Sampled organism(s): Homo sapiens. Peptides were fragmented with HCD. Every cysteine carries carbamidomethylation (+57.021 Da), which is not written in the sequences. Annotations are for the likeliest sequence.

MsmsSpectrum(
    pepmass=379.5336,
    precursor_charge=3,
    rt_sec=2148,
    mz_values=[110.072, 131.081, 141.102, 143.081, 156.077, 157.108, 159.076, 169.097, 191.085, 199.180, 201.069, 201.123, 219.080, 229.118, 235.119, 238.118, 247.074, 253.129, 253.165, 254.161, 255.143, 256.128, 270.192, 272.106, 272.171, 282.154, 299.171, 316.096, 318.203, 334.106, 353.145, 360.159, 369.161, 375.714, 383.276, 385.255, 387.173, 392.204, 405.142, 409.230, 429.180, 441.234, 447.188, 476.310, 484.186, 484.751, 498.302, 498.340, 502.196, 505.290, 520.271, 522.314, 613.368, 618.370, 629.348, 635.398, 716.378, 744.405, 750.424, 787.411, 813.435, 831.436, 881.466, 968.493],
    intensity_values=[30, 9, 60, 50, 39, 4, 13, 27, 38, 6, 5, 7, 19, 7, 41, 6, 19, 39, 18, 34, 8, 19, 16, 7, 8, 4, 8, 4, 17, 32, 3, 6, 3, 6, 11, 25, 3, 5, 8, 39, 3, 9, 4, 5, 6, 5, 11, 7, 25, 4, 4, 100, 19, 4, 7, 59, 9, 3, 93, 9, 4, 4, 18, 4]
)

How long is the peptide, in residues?
Peptide length = 10 residues.

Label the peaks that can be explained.
ion	m/z
y1 +H	156.077
y2 +P	253.129
y3 +R	409.230
y4 +L	522.314
y5 +L	635.398
y5²⁺	318.203
y6 +D	750.424
y6²⁺	375.714
y7 +M	881.466
y7²⁺	441.234
y8 +S	968.493
y8²⁺	484.751
y9²⁺ +A	520.271
b2 +PA	169.097
b3 +S	256.128
b4 +M	387.173
b5 +D	502.196
y2-H2O	235.119
y3-NH3	392.204
y4-NH3	505.290
y5-NH3	618.370
b3-H2O	238.118
b4-H2O	369.161
b5-H2O	484.186
a2	141.102
internal AS-CO	131.081
internal AS	159.076
internal SM-CO	191.085
internal SM-H2O	201.069
internal DL-CO	201.123
internal SM	219.080
internal DL	229.118
internal MD	247.074
internal RP	254.161
internal LR	270.192
internal SMD-H2O	316.096
internal SMD	334.106
internal MDL	360.159
internal LLR	383.276
internal ASMD	405.142
internal SMDL	447.188
internal DLLR	498.302
imm H	110.072

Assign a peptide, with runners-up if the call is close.
PASMDLLRPH, probability 99%

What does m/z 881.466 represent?
m/z: 881.466 | Ion: y7 | Description: the last 7 residues (MDLLRPH), charge 1+